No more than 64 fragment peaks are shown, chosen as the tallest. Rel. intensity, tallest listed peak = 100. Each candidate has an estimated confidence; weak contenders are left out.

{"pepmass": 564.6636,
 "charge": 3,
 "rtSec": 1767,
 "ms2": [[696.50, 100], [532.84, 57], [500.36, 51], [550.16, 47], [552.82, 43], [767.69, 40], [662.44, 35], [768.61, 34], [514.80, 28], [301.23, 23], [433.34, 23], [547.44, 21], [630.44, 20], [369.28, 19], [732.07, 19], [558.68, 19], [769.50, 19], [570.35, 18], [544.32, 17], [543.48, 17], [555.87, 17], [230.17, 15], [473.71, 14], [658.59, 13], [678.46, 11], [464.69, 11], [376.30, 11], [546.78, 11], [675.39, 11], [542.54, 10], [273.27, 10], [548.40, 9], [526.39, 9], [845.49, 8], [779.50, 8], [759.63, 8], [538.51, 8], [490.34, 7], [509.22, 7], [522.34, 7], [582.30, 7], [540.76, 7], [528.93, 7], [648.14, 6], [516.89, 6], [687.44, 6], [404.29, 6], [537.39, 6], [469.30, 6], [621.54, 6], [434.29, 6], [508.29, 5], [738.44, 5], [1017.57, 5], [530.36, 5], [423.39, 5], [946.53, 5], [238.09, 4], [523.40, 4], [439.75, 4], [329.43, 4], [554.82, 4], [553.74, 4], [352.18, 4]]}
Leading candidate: [+229.1629]-APATPASATLGRPPR, 99%
Molecular formula: C71[13C]4H127N22[15N]O21
Mass error: +0.5 ppm
Intensity explained: 35%
Cleavages seen: 8 of 14
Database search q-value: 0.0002
Peaks accounted for: {"y3": 369.28, "y5": 582.30, "y13^2": 648.14, "y14^2": 696.50, "y14^3": 464.69, "b1": 301.23, "b3": 469.30, "b4": 570.35, "b6": 738.44, "b10^2": 555.87, "b12^2": 662.44, "b14^2": 759.63, "y3-NH3": 352.18, "y4-NH3": 508.29, "y6-NH3": 678.46, "y7-NH3": 779.50, "b7-H2O^2": 404.29, "b8-H2O^2": 439.75, "b9-H2O^2": 490.34, "b10-H2O^2": 546.78, "a1": 273.27, "parent-H2O^3": 558.68}

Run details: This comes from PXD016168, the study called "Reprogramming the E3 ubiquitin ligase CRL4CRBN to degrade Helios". The sample comes from Homo sapiens. Conditions of this sample: run type: fraction series; strain: Jurkat; material: cells; health: T-cell acute lymphoblastic leukemia cell line; time: 4 hours; tmt channels: vehicle (DMSO) x3, ALV1 1 µM, ALV2 1 µM; fraction: 9. The protease used was trypsin. Note that the data were acquired on Orbitrap Fusion Lumos with CID fragmentation. MS2 resolution: low (0.5 m/z tolerance).